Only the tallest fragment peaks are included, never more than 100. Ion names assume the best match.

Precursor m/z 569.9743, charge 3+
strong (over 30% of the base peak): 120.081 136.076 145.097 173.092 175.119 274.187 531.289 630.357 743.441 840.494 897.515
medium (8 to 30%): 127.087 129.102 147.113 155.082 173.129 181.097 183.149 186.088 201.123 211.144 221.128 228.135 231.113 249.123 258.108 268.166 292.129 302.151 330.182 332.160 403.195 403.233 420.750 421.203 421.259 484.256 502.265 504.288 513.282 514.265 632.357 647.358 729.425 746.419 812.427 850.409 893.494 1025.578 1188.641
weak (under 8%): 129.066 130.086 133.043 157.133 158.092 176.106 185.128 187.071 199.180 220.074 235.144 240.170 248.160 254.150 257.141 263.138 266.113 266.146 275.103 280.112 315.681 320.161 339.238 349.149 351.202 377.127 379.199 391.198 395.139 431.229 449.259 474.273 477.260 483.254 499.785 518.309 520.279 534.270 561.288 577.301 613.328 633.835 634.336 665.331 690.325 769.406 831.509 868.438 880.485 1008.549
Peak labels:
m/z 175.119: y1 +R
m/z 274.187: y2 +V
m/z 403.233: y3 +E
m/z 531.289: y4 +Q
m/z 266.146: y4++
m/z 630.357: y5 +V
m/z 315.681: y5++
m/z 743.441: y6 +L
m/z 840.494: y7 +P
m/z 420.750: y7++
m/z 897.515: y8 +G
m/z 449.259: y8++
m/z 1025.578: y9 +Q
m/z 1188.641: y10 +Y
m/z 173.092: b2 +AT
m/z 320.161: b3 +F
m/z 520.279: b5 +TV
m/z 158.092: y1-NH3
m/z 513.282: y4-H2O
m/z 514.265: y4-NH3
m/z 257.141: y4-H2O++
m/z 613.328: y5-NH3
m/z 880.485: y8-NH3
m/z 1008.549: y9-NH3
m/z 504.288: y9-H2O++
m/z 155.082: b2-H2O
m/z 302.151: b3-H2O
m/z 403.195: b4-H2O
m/z 502.265: b5-H2O
m/z 665.331: b6-H2O
m/z 850.409: b8-H2O
m/z 145.097: a2
m/z 173.129: internal-TV-CO
m/z 183.149: internal-PL-CO
m/z 186.088: internal-QG
m/z 201.123: internal-TV
m/z 211.144: internal-PL
m/z 221.128: internal-TF-CO
m/z 228.135: internal-VQ
m/z 231.113: internal-TF-H2O
m/z 235.144: internal-VY-CO
m/z 249.123: internal-TF
m/z 258.108: internal-QE
m/z 263.138: internal-VY
m/z 268.166: internal-GPL
m/z 292.129: internal-YQ
m/z 349.149: internal-YQG
m/z 391.198: internal-VYQ
m/z 120.081: F immonium
m/z 136.076: Y immonium
Putative peptide: ATFTVYQGPLVQEVR
Match probability: 99%
PTMs: none | Elemental formula: C78H122N20O23 | Calculated monoisotopic mass: 1706.8992 Da | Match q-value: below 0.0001 | From protein: Alpha-mannosidase (NEMVEDRAFT_v1g244860, A7SFA1) | Location: 654-668 | Order taken from the database: A1-T2, T4-V5

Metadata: The sample analysed here came from Nematostella vectensis. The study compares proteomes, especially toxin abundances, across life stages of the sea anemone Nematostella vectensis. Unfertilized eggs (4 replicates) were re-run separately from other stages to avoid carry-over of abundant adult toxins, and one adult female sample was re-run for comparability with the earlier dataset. Proteolysis was carried out with trypsin. Instrument used: Q Exactive. Fragmentation used: HCD.